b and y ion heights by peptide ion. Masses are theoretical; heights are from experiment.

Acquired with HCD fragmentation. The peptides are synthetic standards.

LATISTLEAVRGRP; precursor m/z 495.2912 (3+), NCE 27
116.071|0.01 = y1
185.128|0.17 = b2
286.176|0.07 = b3
292.685|0.01 = y5²⁺
328.204|0.02 = y6²⁺
329.193|0.01 = y3
392.725|0.01 = y7²⁺
399.260|0.01 = b4
449.267|0.02 = y8²⁺
486.292|0.01 = b5
499.791|0.09 = y9²⁺
543.307|0.81 = y10²⁺
599.849|0.28 = y11²⁺
650.373|1.00 = y12²⁺
685.891|0.33 = y13²⁺

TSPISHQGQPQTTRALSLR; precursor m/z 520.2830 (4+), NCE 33
175.119|0.11 = y1
189.087|0.28 = b2
286.140|0.01 = b3
358.232|0.02 = y6²⁺
381.560|0.15 = y10³⁺
408.756|0.01 = y7²⁺
459.280|0.08 = y8²⁺
485.939|0.01 = y13³⁺
523.309|0.06 = y9²⁺
531.625|0.17 = y14³⁺
559.356|0.02 = y5
560.636|0.33 = y15³⁺
571.836|0.78 = y10²⁺
598.331|0.19 = y16³⁺
630.682|1.00 = y17³⁺
635.865|0.07 = y11²⁺
664.376|0.40 = y12²⁺
728.405|0.24 = y13²⁺
796.934|0.07 = y14²⁺
840.450|0.22 = y15²⁺
896.992|0.03 = y16²⁺

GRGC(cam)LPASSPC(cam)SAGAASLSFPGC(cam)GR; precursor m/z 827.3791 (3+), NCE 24
175.119|0.01 = y1
232.140|0.05 = y2
273.626|0.03 = y5²⁺
347.160|0.02 = y6²⁺
392.171|0.01 = y3
431.182|0.01 = b4
443.714|0.01 = b9²⁺
449.193|0.04 = y4
490.735|0.02 = y9²⁺
544.266|0.26 = b5
546.245|1.00 = y5
561.772|0.02 = y11²⁺
572.255|0.05 = b11²⁺
615.771|0.06 = b12²⁺
625.801|0.02 = y13²⁺
641.319|0.01 = b6
651.290|0.13 = b13²⁺
679.801|0.18 = b14²⁺
693.314|0.50 = y6
712.356|0.10 = b7
715.319|0.39 = b15²⁺
749.332|0.02 = y15²⁺
750.838|0.41 = b16²⁺
780.346|1.00 = y7
794.354|0.22 = b17²⁺
797.859|0.20 = y16²⁺
799.388|0.14 = b8
841.375|0.04 = y17²⁺
850.896|0.13 = b18²⁺
886.420|0.42 = b9
893.430|0.30 = y8
894.412|0.27 = b19²⁺
967.946|0.07 = b20²⁺
968.936|0.12 = y20²⁺
980.462|0.52 = y9
983.473|0.01 = b10
1016.472|0.02 = b21²⁺
1051.499|0.37 = y10
1122.536|0.08 = y11
1143.503|0.04 = b11
1179.557|0.22 = y12
1230.535|0.02 = b12
1250.595|0.05 = y13
1301.573|0.08 = b13
1337.627|0.03 = y14
1358.594|0.04 = b14
1429.631|0.03 = b15
1500.668|0.02 = b16
1594.710|0.02 = y16

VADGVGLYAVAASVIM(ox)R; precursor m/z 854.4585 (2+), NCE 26
171.113|0.04 = b2
175.119|0.06 = y1
286.140|0.08 = b3
322.154|0.09 = y2
343.161|0.35 = b4
435.238|0.17 = y3
442.230|0.39 = b5
467.263|0.01 = y9²⁺
499.251|0.11 = b6
534.307|0.14 = y4
548.795|0.01 = y10²⁺
612.335|0.38 = b7
621.339|0.40 = y5
633.847|0.01 = y12²⁺
683.382|0.05 = y13²⁺
692.376|0.51 = y6
711.892|0.03 = y14²⁺
763.413|0.93 = y7
769.406|0.05 = y15²⁺
775.398|0.30 = b8
804.924|0.03 = y16²⁺
846.436|0.30 = b9
862.482|0.63 = y8
933.519|0.85 = y9
945.504|0.20 = b10
1016.541|0.12 = b11
1087.578|0.08 = b12
1096.582|1.00 = y10
1174.610|0.01 = b13
1209.666|0.18 = y11
1266.688|0.87 = y12
1365.756|0.03 = y13
1386.763|0.01 = b15
1422.777|0.02 = y14
1537.804|0.01 = y15

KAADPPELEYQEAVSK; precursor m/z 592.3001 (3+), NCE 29
147.113|0.08 = y1
200.139|0.01 = b2
234.145|0.33 = y2
271.176|0.03 = b3
290.658|0.10 = b6²⁺
331.179|0.03 = y6²⁺
333.213|0.13 = y3
355.179|0.08 = b7²⁺
386.203|0.34 = b4
404.250|0.18 = y4
411.721|0.07 = b8²⁺
412.711|0.18 = y7²⁺
476.243|0.18 = b9²⁺
483.256|0.27 = b5
533.293|0.38 = y5
533.774|0.03 = y9²⁺
557.774|0.07 = b10²⁺
580.309|0.02 = b6
621.804|0.04 = b11²⁺
646.822|0.02 = y11²⁺
661.352|0.42 = y6
686.325|0.07 = b12²⁺
695.348|0.09 = y12²⁺
709.352|1.00 = b7
721.844|0.06 = b13²⁺
771.378|0.02 = b14²⁺
822.436|0.44 = b8
824.415|0.74 = y7
951.478|0.42 = b9
953.457|0.38 = y8
1066.542|0.14 = y9
1114.542|0.05 = b10
1195.584|0.04 = y10
1442.680|0.01 = b13

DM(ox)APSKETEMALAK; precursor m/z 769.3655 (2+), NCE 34
147.113|0.91 = y1
218.150|1.00 = y2
263.070|0.91 = b2
331.234|0.34 = y3
334.107|0.29 = b3
402.271|0.23 = y4
431.159|0.03 = b4
503.213|0.10 = b9²⁺
510.773|0.13 = y9²⁺
533.312|0.12 = y5
554.289|0.05 = y10²⁺
568.734|0.11 = b10²⁺
602.816|0.68 = y11²⁺
604.252|0.08 = b11²⁺
638.334|0.29 = y12²⁺
662.354|0.07 = y6
711.852|0.14 = y13²⁺
763.402|0.14 = y7
775.329|0.04 = b7
892.444|0.23 = y8
1005.419|0.18 = b9
1020.539|0.10 = y9
1107.571|0.13 = y10
1136.460|0.05 = b10
1204.624|0.31 = y11
1207.497|0.13 = b11
1275.661|0.08 = y12

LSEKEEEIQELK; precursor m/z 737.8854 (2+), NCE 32
147.113|0.40 = y1
201.123|0.18 = b2
260.197|0.58 = y2
330.166|0.04 = b3
389.239|0.22 = y3
423.198|0.02 = b7²⁺
458.261|0.09 = b4
479.740|0.04 = b8²⁺
517.298|0.30 = y4
543.769|0.07 = b9²⁺
573.306|0.50 = y9²⁺
587.304|0.20 = b5
608.291|0.06 = b10²⁺
630.382|0.24 = y5
637.827|0.18 = y10²⁺
681.343|0.64 = y11²⁺
716.346|0.13 = b6
759.425|0.24 = y6
845.389|0.35 = b7
888.467|0.60 = y7
958.473|0.23 = b8
1017.510|1.00 = y8
1086.531|0.11 = b9
1145.605|0.29 = y9
1215.574|0.19 = b10
1274.647|0.14 = y10
1328.658|0.04 = b11
1361.679|0.06 = y11

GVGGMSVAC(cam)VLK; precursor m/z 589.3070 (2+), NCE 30
147.113|0.11 = y1
157.097|0.39 = b2
214.119|0.10 = b3
260.197|0.11 = y2
271.140|0.09 = b4
359.265|0.06 = y3
402.181|0.04 = b5
454.241|0.03 = y8²⁺
489.213|0.02 = b6
511.262|0.01 = y10²⁺
519.296|0.14 = y4
588.281|0.01 = b7
590.333|0.42 = y5
689.401|0.27 = y6
776.433|0.83 = y7
907.474|0.19 = y8
964.495|0.18 = y9
1021.517|1.00 = y10
1031.501|0.01 = b11